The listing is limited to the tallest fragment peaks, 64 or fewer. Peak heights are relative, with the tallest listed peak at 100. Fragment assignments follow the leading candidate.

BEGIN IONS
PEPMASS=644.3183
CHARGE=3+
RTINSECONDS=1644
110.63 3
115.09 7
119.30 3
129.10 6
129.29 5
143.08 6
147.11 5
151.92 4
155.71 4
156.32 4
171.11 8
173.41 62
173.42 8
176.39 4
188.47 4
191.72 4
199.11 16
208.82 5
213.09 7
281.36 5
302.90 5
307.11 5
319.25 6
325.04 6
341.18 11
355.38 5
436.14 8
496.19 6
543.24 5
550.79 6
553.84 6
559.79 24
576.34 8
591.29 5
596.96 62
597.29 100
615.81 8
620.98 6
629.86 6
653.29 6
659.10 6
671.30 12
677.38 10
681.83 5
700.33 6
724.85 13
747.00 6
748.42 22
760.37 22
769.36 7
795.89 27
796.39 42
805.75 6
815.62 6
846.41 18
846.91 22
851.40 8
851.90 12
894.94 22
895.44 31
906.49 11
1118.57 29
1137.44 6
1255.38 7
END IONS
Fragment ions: 147.11 [y1], 576.34 [y5], 677.38 [y6], 748.42 [y7], 906.49 [y9], 1118.57 [y11], 559.79 [y11(2+)], 724.85 [y14(2+)], 760.37 [y15(2+)], 795.89 [y16(2+)], 846.41 [y17(2+)], 894.94 [y18(2+)], 596.96 [y18(3+)], 143.08 [b2], 341.18 [b4], 129.10 [y1-H2O], 550.79 [y11-H2O(2+)], 115.09 [a2], 543.24 [int. PTAASD], 597.29 [y18(3+) iso1], 796.39 [y16(2+) iso1], 846.91 [y17(2+) iso1], 895.44 [y18(2+) iso1]
Peptide call: AAPTAASDQPDSAATTEKAK
Confidence: very high, 99%
Other possibilities: none found
Modified residues: none; Explained intensity: 62%; Backbone bonds with an ion: 11 of 19; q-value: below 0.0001; Species: Homo sapiens; Neutral mass: 1929.933 Da

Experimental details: The sample was taken from Homo sapiens. Protein digestion was performed with trypsin. The fragmentation method was HCD, and the measurements were made on Orbitrap Fusion.